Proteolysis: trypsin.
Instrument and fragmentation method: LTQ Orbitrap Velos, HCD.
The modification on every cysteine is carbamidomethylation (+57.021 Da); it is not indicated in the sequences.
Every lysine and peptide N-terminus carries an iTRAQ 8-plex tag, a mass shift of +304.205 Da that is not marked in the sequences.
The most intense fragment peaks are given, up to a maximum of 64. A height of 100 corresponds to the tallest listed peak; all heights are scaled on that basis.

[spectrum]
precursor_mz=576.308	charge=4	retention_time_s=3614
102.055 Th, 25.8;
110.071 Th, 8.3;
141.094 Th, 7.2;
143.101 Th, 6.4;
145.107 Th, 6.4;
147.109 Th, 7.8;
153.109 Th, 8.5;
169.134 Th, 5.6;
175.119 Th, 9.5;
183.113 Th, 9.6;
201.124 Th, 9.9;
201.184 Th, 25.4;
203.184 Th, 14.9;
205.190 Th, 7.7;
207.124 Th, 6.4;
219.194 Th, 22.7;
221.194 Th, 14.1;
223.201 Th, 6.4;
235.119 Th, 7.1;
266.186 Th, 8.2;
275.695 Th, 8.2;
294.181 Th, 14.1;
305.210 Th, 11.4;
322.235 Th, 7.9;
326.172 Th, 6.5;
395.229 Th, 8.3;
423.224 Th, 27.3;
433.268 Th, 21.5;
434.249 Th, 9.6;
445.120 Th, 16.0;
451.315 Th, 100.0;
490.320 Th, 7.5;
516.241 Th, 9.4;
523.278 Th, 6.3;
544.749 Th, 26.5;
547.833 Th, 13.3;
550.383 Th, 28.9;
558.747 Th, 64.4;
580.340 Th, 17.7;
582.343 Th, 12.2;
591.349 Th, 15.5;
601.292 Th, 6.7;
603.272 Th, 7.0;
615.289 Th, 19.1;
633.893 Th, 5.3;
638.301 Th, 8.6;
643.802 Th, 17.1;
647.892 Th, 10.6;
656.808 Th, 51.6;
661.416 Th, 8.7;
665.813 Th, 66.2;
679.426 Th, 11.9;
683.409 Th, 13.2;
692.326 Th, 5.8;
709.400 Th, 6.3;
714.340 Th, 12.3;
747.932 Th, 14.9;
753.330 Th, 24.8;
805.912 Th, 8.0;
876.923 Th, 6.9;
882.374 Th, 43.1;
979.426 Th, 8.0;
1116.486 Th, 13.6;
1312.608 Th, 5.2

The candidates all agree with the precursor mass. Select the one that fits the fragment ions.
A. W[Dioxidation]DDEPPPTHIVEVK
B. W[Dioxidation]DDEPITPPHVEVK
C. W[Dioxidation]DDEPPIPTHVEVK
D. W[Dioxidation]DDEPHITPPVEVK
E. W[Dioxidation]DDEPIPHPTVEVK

D, W[Dioxidation]DDEPHITPPVEVK.

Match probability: 0.90
Fragment annotation: 451.32 = y1 | 550.38 = y2 | 275.70 = y2++ | 679.43 = y3 | 523.28 = b1 | 638.30 = b2 | 753.33 = b3 | 882.37 = b4 | 979.43 = b5 | 1116.49 = b6 | 558.75 = b6++ | 615.29 = b7++ | 665.81 = b8++ | 714.34 = b9++ | 876.92 = b12++ | 661.42 = y3-H2O | 1312.61 = b8-H2O | 656.81 = b8-H2O++ | 207.12 = PH-CO internal | 235.12 = PH internal | 294.18 = PPV internal | 326.17 = PVE internal | 395.23 = TPPV internal | 423.22 = PPVE internal | 102.06 = Imm-E | 110.07 = Imm-H | 305.21 = whole tag